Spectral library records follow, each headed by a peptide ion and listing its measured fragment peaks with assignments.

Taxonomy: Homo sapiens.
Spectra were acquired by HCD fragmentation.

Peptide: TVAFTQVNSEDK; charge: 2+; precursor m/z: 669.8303
101.072;14 <imm Q>
102.055;2 <imm E>
120.081;25 <imm F>
128.108;7
129.103;28 <y1-H2O>
130.086;7 <y1-NH3>
147.113;8 <y1>
173.129;100 <a2>
173.144;4
186.124;2
191.118;10 <AF-CO internal>
201.124;51 <b2>
219.113;4 <AF internal>
230.113;7 <TQ internal>
244.128;2 <y2-H2O>
262.140;4 <y2>
270.451;2
272.161;25 <b3>
478.212;4 <y4>
592.256;16 <y5>
691.324;13 <y6>
802.362;7 <y7-NH3>
819.384;13 <y7>
838.440;3
920.433;25 <y8>
943.426;3
1067.508;20 <y9>
1068.494;7
1094.497;7
1120.521;3 <y10-H2O>
1121.518;3 <y10-NH3>
1138.541;42 <y10>
1140.526;8
1165.812;2
1207.574;4
1319.110;2
Match confidence: very strong, 99%

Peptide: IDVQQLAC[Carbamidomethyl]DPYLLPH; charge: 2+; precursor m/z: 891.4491
136.076;10 <imm Y>
156.077;43 <y1>
183.149;3 <LP-CO internal>
187.107;3
201.123;8 <a2>
211.144;4 <LP internal>
213.123;4
228.134;17 <VQ internal>
229.118;21 <b2>
235.119;48 <y2-H2O>
239.112;7
240.097;9
241.118;4
242.149;7 <QL internal>
253.129;100 <y2>
257.124;19 <QQ internal>
261.123;6 <PY internal>
325.187;4
328.186;15 <b3>
343.160;11 <DVQ internal>
345.212;9
353.181;15
356.192;9 <VQQ internal>
366.213;19 <y3>
367.199;8
374.208;13 <PYL internal>
424.216;4
456.246;15 <b4>
459.298;4
466.268;4
471.219;4 <DVQQ internal>
473.270;7
479.294;3 <y4>
487.289;8 <PYLL internal>
552.267;4
567.284;9
584.303;19 <b5>
649.265;7
651.334;8
655.340;8
697.385;11 <b6>
720.303;8
739.412;42 <y6>
762.345;12
833.385;31
834.913;12 <y14^2>
835.409;18 <y14^2 13C>
842.453;7
854.436;10 <y7>
882.946;4
946.459;15
1001.506;17
1014.460;12 <y8>
1017.492;3
1018.490;7
1085.506;29 <y9>
1114.589;8
1198.585;20 <y10>
1203.564;12
1204.581;4
1308.636;4 <y11-H2O>
1309.630;10 <y11-NH3>
1326.662;6 <y11>
1327.643;8
Match confidence: very strong, 99%

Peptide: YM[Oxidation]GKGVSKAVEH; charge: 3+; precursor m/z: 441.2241
110.071;14 <imm H>
129.102;40
133.061;5
136.075;100 <imm Y>
147.043;5
156.076;49 <y1>
166.053;6
186.123;7 <GK internal>
200.102;3
216.132;3 <SK internal>
219.112;11 <y4-H2O^2>
230.080;32
247.106;11 <b2-CH4SO>
267.108;8 <y2-H2O>
280.660;5
285.118;13 <y2>
292.159;5 <y5^2>
311.105;8 <b2>
312.660;7
314.215;4
335.678;8 <y6^2>
380.831;7
384.185;10 <y3>
386.868;8 <y11^3>
402.220;3
403.229;3
408.210;4
408.544;4
413.723;7 <y8^2>
414.215;9
419.889;37 <p-CH4SO^3>
435.218;6 <p-H2O^3>
435.546;4 <p-NH3^3>
436.226;6
455.222;26 <y4>
460.737;3 <b9-H2O^2>
477.816;10
495.831;12
497.276;4 <y10-H2O^2>
499.578;3
506.280;47 <y10^2>
511.274;3
520.911;7
521.573;5
522.765;3
536.592;3
538.274;3
538.929;4
544.607;3
547.799;26 <y11-CH4SO^2>
557.339;4
557.920;5
570.790;6 <y11-H2O^2>
579.798;30 <y11^2>
583.319;7 <y5>
652.300;4
670.348;13 <y6>
671.360;4
698.344;4
698.821;3
749.886;5
753.857;4
826.439;11 <y8>
856.483;5
Match confidence: very strong, 99%

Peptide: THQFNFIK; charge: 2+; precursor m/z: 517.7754
110.072;26 <imm H>
120.081;33 <imm F>
122.072;12
129.102;19 <y1-H2O>
130.087;28 <y1-NH3>
147.113;31 <y1>
150.066;10
166.061;10
166.098;5
167.093;28
178.061;9
193.109;7
195.088;58
204.077;9
211.119;8 <a2>
221.103;14 <b2-H2O>
222.087;23
231.113;4
233.165;4
234.124;4 <FN-CO internal>
239.114;100 <b2>
259.107;6
260.197;14 <y2>
262.119;15 <FN internal>
266.125;9 <HQ internal>
276.134;7 <QF internal>
299.062;5
332.135;6
349.162;6 <b3-H2O>
365.669;7
367.173;20 <b3>
372.167;6
373.150;24
374.147;4
375.203;5 <NFI internal>
390.177;12 <QFN internal>
407.266;8 <y3>
409.187;15 <FNF internal>
449.734;6
467.251;27 <y7^2>
491.245;6
492.225;14
509.258;7 <p-NH3^2>
514.241;5 <b4>
520.221;19
521.310;10 <y4>
527.236;7 <HQFN internal>
537.246;11 <QFNF internal>
611.263;6 <b5-NH3>
628.285;20 <b5>
632.319;5
633.312;4
650.329;5
668.378;23 <y5>
674.305;11
730.332;4
747.354;4 <a6>
757.344;7 <b6-H2O>
758.330;10 <b6-NH3>
761.403;4
775.353;27 <b6>
778.426;16
779.413;37 <y6-NH3>
796.436;35 <y6>
Match confidence: very strong, 99%